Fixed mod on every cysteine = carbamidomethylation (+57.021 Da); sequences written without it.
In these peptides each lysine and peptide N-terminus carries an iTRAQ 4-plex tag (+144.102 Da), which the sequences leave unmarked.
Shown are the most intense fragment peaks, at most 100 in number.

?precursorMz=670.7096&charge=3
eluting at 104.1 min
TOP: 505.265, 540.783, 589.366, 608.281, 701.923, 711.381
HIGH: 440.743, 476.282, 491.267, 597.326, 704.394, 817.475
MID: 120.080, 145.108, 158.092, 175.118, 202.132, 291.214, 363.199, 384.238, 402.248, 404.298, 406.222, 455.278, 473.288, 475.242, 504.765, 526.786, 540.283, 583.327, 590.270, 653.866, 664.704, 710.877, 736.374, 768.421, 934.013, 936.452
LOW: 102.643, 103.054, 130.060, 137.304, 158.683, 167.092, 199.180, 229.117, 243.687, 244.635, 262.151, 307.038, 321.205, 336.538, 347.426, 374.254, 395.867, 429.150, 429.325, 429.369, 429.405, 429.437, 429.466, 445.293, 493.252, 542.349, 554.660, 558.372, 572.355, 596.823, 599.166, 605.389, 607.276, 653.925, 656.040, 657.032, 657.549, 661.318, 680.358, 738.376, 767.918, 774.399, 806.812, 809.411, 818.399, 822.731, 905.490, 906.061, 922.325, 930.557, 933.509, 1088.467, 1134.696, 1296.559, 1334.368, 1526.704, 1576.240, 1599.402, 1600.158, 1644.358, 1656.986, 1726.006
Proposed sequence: GFGSDKEAILDIITSR (99%)
Mods: only the fixed ones
Calculated mass: 2009.1037 Da
Bond coverage: 14 of 15
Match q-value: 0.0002
From protein: Annexin A6 (ANXA6, P08133)
Protein positions: 35-50
Organism: Homo sapiens
Stretches of unproven order: F2-G3
Fragment assignments: 120.080 [F immonium], 145.108 [tag ion], 158.092 [y1-17], 175.118 [y1], 202.132 [b1], 229.117 [internal-LD], 262.151 [y2], 321.205 [a2], 363.199 [y3], 374.254 [internal-KE-28], 384.238 [internal-KE-18], 402.248 [internal-KE], 406.222 [b3], 440.743 [b6^2], 473.288 [internal-KEA], 475.242 [b4-18], 476.282 [y4], 493.252 [b4], 505.265 [b7^2], 540.783 [b8^2], 589.366 [y5], 590.270 [b5-18], 597.326 [b9^2], 608.281 [b5], 653.866 [b10^2], 664.704 [precursor-18^3], 701.923 [y11^2], 704.394 [y6], 711.381 [b11^2], 767.918 [b12^2], 768.421 [b12^2 iso1], 817.475 [y7], 930.557 [y8]

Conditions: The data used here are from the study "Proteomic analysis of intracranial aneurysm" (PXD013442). Organism(s): Homo sapiens. Sample details: material: brain vessel tissue; groups in itraq mix: control and three intracranial aneurysm subgroups (pooled). Digestion was done with trypsin. Mass spectrometer LTQ Orbitrap, fragmentation HCD.